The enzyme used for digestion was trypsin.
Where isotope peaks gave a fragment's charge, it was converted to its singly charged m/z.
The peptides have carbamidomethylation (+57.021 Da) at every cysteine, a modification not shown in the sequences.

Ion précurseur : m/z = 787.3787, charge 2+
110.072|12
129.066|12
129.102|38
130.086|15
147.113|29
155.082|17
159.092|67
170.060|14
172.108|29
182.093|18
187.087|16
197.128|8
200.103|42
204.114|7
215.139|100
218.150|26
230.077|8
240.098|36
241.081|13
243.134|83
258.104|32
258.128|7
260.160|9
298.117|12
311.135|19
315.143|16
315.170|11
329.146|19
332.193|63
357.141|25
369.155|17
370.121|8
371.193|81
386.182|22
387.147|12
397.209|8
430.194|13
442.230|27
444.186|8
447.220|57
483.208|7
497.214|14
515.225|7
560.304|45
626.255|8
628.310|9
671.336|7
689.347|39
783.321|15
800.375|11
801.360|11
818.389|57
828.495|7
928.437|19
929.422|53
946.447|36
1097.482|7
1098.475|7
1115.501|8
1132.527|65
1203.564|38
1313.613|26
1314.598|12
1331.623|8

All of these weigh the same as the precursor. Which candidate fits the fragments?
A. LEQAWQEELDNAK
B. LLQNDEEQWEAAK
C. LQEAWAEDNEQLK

A - LEQAWQEELDNAK.

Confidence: high, 99%
Explained peaks: 215.139 (a2), 243.134 (b2), 371.193 (b3), 159.092 (Imm-W), 1132.527 (y9), 332.193 (y3), 447.220 (y4), 818.389 (y7), 929.422 (y8-NH3), 560.304 (y5), 200.103 (QA internal), 689.347 (y6), 1203.564 (y10), 129.102 (y1-H2O), 946.447 (y8), 172.108 (QA-CO internal), 147.113 (y1), 442.230 (b4), 218.150 (y2), 1313.613 (y11-H2O), 386.182 (QAW internal), 329.146 (EQA internal), 311.135 (EQA-H2O internal), 928.437 (y8-H2O), 315.143 (WQ internal), 130.086 (y1-NH3), 430.194 (y4-NH3), 1314.598 (y11-NH3), 800.375 (y7-H2O), 801.360 (y7-NH3), 315.170 (y3-NH3), 628.310 (b5), 230.077 (DN internal), 444.186 (WQE internal), 1331.623 (y11), 1115.501 (y9-NH3), 515.225 (EQAW internal), 671.336 (y6-H2O)